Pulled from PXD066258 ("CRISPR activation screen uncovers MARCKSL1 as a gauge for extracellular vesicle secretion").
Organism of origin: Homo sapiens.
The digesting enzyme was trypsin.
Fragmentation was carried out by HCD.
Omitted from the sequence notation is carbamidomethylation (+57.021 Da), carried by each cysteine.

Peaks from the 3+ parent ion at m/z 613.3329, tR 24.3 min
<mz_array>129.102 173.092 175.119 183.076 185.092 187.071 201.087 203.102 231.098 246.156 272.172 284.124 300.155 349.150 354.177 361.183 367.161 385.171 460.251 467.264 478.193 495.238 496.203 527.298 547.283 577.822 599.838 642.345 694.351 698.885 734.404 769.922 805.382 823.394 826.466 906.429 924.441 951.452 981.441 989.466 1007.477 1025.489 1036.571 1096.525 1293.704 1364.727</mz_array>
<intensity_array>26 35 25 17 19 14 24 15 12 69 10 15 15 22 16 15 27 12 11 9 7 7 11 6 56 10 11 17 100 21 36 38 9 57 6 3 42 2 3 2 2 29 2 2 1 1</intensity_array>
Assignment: DALAALETPGRPSQQKR
Certainty: near certain, 99%
Theoretical neutral mass: 1836.9806 Da; Mass error: -2.0 ppm; Matched intensity: 23%; Bond coverage: 8 of 16; Neutral mass: 1836.977 Da
Fragment assignments:
- y1 +R, 175.12
- y9^2+, 527.30
- y10^2+ +T, 577.82
- y11^2+ +E, 642.35
- y12^2+ +L, 698.89
- y13^2+ +A, 734.40
- y14^2+ +A, 769.92
- y15^2+ +L, 826.47
- b2 +DA, 187.07
- b3 +L, 300.16
- y9-NH3, 1036.57
- internal-ETPG, 385.17